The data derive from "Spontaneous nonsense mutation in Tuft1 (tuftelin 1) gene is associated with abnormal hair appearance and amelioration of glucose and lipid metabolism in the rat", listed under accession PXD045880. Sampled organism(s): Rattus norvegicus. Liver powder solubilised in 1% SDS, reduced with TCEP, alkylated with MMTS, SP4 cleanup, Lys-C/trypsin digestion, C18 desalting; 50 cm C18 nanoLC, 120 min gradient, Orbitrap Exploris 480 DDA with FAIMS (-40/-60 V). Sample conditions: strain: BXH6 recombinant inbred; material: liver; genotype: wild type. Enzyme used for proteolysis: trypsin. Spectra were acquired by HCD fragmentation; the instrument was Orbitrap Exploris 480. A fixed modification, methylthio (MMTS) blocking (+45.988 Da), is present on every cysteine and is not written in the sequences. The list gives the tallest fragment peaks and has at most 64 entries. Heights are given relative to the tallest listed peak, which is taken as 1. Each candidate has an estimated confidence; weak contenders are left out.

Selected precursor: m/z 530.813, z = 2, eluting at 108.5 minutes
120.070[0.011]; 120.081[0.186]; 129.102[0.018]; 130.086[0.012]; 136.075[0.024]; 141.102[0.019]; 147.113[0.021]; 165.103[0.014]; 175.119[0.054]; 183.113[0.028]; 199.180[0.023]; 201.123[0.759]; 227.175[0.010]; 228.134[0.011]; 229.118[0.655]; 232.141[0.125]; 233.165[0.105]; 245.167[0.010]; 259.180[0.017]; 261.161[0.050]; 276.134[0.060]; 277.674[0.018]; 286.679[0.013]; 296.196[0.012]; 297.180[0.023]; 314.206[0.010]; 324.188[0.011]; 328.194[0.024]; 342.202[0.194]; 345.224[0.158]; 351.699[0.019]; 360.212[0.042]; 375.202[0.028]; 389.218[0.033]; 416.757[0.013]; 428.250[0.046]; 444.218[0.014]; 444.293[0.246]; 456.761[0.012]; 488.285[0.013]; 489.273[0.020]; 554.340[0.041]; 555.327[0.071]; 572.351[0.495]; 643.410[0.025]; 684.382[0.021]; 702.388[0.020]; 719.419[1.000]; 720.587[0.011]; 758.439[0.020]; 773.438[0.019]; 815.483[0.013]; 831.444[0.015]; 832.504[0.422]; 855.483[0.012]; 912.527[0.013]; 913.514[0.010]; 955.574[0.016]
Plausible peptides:
1. DLLFQVLGR - 99%
Modifications: none
Molecular formula: C49H81N13O13
Calculated mass: 1059.6077 Da
Matched intensity: 91%
Order not fixed by the main ion series: D1-L2
Interpreted peaks: 120.081 (imm F); 175.119 (y1); 199.180 (int LL-CO); 201.123 (a2); 227.175 (int LL); 228.134 (int QV); 229.118 (b2); 232.141 (y2); 233.165 (int LF-CO); 261.161 (int LF); 276.134 (int FQ); 286.679 (y5²⁺); 314.206 (a3); 324.188 (b3-H2O); 328.194 (y3-NH3); 342.202 (b3); 345.224 (y3); 351.699 (y6-NH3²⁺); 360.212 (y6²⁺); 375.202 (int FQV); 389.218 (int LFQ); 416.757 (y7²⁺); 444.293 (y4); 488.285 (int LFQV); 489.273 (b4); 555.327 (y5-NH3); 572.351 (y5); 702.388 (y6-NH3); 719.419 (y6); 815.483 (y7-NH3); 832.504 (y7)